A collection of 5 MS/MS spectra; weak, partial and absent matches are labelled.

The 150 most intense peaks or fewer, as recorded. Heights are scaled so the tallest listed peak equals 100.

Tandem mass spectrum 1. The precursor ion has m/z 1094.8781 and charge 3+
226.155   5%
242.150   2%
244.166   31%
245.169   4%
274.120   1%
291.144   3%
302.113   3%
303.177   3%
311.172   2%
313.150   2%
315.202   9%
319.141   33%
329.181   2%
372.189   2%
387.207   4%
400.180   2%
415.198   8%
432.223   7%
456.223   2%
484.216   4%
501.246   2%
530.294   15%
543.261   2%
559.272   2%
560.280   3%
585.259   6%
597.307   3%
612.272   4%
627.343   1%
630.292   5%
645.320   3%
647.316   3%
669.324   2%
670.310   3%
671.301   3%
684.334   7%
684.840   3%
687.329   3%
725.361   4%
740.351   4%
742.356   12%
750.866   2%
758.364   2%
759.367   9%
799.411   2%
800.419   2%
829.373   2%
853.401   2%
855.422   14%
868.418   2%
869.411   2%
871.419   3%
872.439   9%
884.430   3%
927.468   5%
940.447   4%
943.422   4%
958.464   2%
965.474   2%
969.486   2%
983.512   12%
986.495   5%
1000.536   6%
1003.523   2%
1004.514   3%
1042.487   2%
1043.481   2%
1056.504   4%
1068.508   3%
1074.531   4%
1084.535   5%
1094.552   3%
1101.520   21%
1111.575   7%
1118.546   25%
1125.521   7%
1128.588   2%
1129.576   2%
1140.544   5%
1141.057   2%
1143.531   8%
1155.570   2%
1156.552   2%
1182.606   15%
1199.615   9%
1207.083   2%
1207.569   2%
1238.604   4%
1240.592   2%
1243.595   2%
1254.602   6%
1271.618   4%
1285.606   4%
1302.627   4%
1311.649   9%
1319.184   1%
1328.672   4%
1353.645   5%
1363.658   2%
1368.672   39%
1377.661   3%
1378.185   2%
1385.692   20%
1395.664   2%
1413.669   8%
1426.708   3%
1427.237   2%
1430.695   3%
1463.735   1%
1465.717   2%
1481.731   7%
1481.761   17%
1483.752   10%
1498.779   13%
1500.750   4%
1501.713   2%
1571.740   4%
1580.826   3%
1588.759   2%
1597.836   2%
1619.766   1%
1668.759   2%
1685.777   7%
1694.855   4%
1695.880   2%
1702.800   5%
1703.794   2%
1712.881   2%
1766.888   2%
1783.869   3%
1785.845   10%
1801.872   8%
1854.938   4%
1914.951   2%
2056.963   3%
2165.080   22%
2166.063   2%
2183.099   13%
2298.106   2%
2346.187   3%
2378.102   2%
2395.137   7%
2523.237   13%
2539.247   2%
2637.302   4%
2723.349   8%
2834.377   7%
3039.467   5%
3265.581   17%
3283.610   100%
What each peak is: no ion series assigned
Leading candidate: no peptide assigned
Measured neutral mass: 3281.612 Da

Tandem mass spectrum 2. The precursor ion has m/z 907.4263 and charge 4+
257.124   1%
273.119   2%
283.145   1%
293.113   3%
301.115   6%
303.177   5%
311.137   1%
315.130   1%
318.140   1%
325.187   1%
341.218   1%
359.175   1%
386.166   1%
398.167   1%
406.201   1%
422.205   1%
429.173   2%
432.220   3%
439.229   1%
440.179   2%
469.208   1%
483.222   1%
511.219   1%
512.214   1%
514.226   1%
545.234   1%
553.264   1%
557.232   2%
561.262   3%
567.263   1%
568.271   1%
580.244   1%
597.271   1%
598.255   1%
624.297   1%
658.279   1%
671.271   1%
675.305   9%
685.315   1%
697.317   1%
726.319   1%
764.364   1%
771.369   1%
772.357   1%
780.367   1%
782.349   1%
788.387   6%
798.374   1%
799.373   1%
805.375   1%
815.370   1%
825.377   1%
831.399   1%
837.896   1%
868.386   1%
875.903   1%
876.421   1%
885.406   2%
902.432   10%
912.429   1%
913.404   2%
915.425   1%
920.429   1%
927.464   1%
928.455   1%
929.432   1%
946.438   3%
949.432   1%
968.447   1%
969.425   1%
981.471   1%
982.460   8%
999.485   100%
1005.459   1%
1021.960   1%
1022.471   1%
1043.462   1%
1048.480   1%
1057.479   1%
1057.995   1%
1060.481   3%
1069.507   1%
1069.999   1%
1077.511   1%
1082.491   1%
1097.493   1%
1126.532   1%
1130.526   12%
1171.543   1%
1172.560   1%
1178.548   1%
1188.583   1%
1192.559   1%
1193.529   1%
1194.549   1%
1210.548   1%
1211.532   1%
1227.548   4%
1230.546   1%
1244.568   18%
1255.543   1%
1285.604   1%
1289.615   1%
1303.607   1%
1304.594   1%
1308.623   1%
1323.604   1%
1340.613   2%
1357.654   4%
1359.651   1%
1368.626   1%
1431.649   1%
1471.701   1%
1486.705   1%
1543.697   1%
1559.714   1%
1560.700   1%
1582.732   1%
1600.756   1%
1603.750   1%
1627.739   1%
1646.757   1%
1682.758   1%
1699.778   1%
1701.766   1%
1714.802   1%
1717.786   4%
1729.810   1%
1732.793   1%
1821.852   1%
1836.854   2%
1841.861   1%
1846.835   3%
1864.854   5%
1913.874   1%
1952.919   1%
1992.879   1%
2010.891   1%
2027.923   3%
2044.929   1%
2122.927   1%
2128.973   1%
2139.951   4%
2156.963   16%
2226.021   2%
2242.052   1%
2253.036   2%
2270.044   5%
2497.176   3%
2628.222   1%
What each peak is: [(257.124, "int. QQ"), (273.119, "a3"), (283.145, "int. FY-CO"), (293.113, "int. YE"), (301.115, "b3"), (303.177, "y2"), (311.137, "int. FY"), (315.130, "int. DAQ"), (325.187, "int. PNL"), (341.218, "int. ILN"), (359.175, "int. LNM"), (429.173, "b4"), (432.220, "y3"), (439.229, "int. PNLN"), (440.179, "int. FYE"), (469.208, "int. SAFY"), (511.219, "int. AFYE"), (553.264, "int. FYEI"), (557.232, "b5"), (561.262, "y4"), (568.271, "int. PNLNE"), (658.279, "y5-NH3"), (671.271, "b6"), (675.305, "y5"), (697.317, "int. PNLNEE"), (771.369, "y6-NH3"), (780.367, "b13 2+"), (782.349, "b7-NH3"), (788.387, "y6"), (799.373, "b7"), (815.370, "b14-NH3 2+"), (885.406, "y7-NH3"), (902.432, "y7"), (946.438, "b8"), (981.471, "y8-H2O"), (982.460, "y8-NH3"), (999.485, "y8"), (1005.459, "b17-H2O 2+"), (1043.462, "b9-NH3"), (1060.481, "b9"), (1126.532, "b19-H2O 2+"), (1130.526, "y9"), (1188.583, "b10"), (1227.548, "y10-NH3"), (1244.568, "y10"), (1285.604, "b11-H2O"), (1303.607, "b11"), (1357.654, "y11"), (1431.649, "b12"), (1559.714, "b13"), (1646.757, "b14"), (1699.778, "b15-H2O"), (1717.786, "b15"), (1836.854, "a16"), (1846.835, "b16-H2O"), (1864.854, "b16"), (2010.891, "b17-NH3"), (2027.923, "b17"), (2128.973, "a18"), (2139.951, "b18-NH3"), (2156.963, "b18"), (2242.052, "a19"), (2253.036, "b19-NH3"), (2270.044, "b19"), (2497.176, "b21"), (2628.222, "b22")]
Leading candidate: (carb)-ADAQQNKFNKDQQSAFYEILNMPNLNEEQR, 90%
Formula: C154H236N46O54S; Measured neutral mass: 3625.676 Da; Order taken from the database: A1-A3, Q29-R30

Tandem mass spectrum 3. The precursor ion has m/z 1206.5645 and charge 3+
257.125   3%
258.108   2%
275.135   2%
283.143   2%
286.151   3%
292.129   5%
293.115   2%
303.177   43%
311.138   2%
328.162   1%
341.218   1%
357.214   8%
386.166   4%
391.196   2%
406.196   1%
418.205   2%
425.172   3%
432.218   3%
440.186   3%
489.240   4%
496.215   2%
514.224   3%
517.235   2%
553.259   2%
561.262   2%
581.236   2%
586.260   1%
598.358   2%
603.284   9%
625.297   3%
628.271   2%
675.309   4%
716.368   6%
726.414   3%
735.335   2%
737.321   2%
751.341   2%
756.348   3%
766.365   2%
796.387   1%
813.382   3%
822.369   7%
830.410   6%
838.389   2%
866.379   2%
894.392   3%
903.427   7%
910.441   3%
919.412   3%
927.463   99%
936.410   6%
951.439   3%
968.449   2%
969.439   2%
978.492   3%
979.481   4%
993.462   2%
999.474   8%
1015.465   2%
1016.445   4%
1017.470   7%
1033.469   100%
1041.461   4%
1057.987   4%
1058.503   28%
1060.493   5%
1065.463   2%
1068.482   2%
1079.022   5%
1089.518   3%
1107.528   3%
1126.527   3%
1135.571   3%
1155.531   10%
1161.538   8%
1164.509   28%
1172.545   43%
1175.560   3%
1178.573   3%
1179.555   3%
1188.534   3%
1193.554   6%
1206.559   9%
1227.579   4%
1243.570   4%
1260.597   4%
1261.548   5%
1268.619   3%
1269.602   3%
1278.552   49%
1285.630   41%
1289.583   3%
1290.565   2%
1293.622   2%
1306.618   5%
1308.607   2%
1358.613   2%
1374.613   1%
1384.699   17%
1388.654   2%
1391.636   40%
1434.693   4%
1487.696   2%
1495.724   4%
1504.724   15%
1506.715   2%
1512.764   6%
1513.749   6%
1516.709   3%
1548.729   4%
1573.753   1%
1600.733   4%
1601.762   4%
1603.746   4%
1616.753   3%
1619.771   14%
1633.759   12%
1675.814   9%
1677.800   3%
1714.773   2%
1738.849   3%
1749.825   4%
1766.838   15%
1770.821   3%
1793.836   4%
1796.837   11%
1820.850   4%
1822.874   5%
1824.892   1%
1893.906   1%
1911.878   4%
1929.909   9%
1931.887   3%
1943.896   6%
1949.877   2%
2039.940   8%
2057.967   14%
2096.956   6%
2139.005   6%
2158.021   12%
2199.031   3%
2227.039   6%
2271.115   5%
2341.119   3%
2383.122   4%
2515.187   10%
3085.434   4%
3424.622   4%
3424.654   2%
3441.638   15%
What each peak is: [(257.125, "int. QQ"), (258.108, "b3"), (283.143, "int. FY-CO"), (286.151, "y2-NH3"), (293.115, "int. YE"), (303.177, "y2"), (311.138, "int. FY"), (328.162, "int. AQQ"), (341.218, "int. ILN"), (386.166, "b4"), (406.196, "int. YEI"), (432.218, "y3"), (496.215, "b5-H2O"), (514.224, "b5"), (517.235, "y8 2+"), (561.262, "y4"), (628.271, "b6"), (675.309, "y5"), (822.369, "y6"), (903.427, "b8"), (936.410, "y7"), (999.474, "b9-H2O"), (1015.465, "y8-H2O"), (1016.445, "y8-NH3"), (1017.470, "b9"), (1033.469, "y8"), (1164.509, "y9"), (1179.555, "y19 2+"), (1206.559, "precursor 3+"), (1227.579, "b21 2+"), (1243.570, "b11-NH3"), (1260.597, "b11"), (1278.552, "y10"), (1374.613, "y11-NH3"), (1388.654, "b12"), (1391.636, "y11"), (1487.696, "y12-NH3"), (1495.724, "y24 2+"), (1504.724, "y12"), (1516.709, "b13"), (1603.746, "b14"), (1616.753, "y26 2+"), (1633.759, "y13"), (1796.837, "y14"), (1943.896, "y15"), (2199.031, "a19"), (2227.039, "b19")]
Leading candidate: ADAQQNKFNKDQQSAFYEILNMPNFNEEQR, 75%
Measured neutral mass: 3616.672 Da

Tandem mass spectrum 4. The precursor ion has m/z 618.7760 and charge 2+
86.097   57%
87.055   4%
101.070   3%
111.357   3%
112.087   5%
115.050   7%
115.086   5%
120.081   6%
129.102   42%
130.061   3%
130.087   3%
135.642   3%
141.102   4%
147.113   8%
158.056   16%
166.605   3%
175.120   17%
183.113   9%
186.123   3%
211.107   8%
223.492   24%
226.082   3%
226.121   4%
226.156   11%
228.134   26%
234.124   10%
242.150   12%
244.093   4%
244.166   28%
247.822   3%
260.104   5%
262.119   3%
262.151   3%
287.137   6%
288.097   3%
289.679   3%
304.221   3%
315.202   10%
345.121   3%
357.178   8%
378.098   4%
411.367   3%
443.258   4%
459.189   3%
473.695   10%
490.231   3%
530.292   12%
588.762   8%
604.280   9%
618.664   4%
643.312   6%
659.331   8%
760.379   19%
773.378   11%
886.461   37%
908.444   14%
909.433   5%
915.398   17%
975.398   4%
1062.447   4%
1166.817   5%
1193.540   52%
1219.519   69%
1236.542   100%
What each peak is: [(87.055, "imm N"), (112.087, "imm R-NH3"), (120.081, "imm F"), (130.061, "a1"), (158.056, "b1"), (175.120, "y1"), (262.151, "y2"), (288.097, "b2-NH3"), (345.121, "b3-NH3"), (490.231, "y4"), (604.280, "y5"), (760.379, "y6"), (915.398, "y8-NH3"), (975.398, "b8"), (1062.447, "b9"), (1236.542, "precursor")]
Leading candidate: (carb)-NFGDRNNNSR, 35%
Measured neutral mass: 1235.537 Da

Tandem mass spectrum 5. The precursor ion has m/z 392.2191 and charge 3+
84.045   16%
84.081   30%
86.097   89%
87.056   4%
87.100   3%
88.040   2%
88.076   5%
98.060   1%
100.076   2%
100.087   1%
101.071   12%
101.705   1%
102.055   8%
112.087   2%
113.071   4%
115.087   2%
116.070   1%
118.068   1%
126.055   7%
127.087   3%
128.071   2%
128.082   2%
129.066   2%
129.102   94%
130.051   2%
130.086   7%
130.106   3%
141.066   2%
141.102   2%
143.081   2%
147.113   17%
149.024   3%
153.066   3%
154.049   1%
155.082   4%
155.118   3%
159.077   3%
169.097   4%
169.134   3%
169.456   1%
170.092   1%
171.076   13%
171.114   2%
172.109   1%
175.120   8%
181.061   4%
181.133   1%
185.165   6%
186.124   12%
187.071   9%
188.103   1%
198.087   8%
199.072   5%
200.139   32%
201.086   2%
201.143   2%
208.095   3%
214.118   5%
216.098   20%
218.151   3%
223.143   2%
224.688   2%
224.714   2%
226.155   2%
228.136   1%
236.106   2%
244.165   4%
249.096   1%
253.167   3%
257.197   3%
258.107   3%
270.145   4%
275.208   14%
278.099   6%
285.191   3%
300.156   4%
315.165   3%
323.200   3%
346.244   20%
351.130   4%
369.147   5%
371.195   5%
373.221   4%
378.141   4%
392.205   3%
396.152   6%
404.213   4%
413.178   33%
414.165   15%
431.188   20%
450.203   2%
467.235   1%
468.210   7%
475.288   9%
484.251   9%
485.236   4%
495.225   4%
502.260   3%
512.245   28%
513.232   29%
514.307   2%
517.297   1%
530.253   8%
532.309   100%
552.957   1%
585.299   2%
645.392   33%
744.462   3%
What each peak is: [(84.045, "imm E-H2O"), (84.081, "imm K-NH3"), (86.097, "imm L/I"), (87.056, "imm N"), (87.100, "imm L/I isotope"), (101.071, "a1"), (102.055, "imm E"), (129.102, "y1-H2O"), (130.086, "y1-NH3"), (130.106, "y1-H2O isotope"), (147.113, "y1"), (159.077, "int. GE-CO"), (171.114, "int. LG"), (186.124, "int. NV-CO"), (187.071, "int. GE"), (188.103, "a2"), (198.087, "b2-H2O"), (199.072, "b2-NH3"), (200.139, "int. AK"), (201.086, "int. EA"), (201.143, "int. AK isotope"), (214.118, "int. NV"), (216.098, "b2"), (257.197, "y2-H2O"), (258.107, "int. GEA"), (275.208, "y2"), (300.156, "int. LGE"), (315.165, "int. TNV"), (323.200, "y6 2+"), (346.244, "y3"), (371.195, "int. LGEA"), (413.178, "b4-H2O"), (414.165, "b4-NH3"), (431.188, "b4"), (475.288, "y4"), (502.260, "a5"), (512.245, "b5-H2O"), (513.232, "b5-NH3"), (530.253, "b5"), (532.309, "y5"), (645.392, "y6"), (744.462, "y7")]
Leading candidate: QSTNVLGEAKK, 99%
Formula: C49H87N15O18; Measured neutral mass: 1173.635 Da; Peptide ends: one end was not made by the enzyme; Order taken from the database: Q1-S2, T3-N4

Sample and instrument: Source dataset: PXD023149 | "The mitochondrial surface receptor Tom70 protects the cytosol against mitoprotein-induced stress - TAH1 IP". The material is from Saccharomyces cerevisiae. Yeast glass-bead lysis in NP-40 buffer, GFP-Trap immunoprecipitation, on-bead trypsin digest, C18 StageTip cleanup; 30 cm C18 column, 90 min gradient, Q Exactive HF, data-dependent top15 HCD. Protein cleavage by trypsin. Mass spectrometer: Q Exactive HF. The software merged each recognised isotope cluster into one peak at charge 1.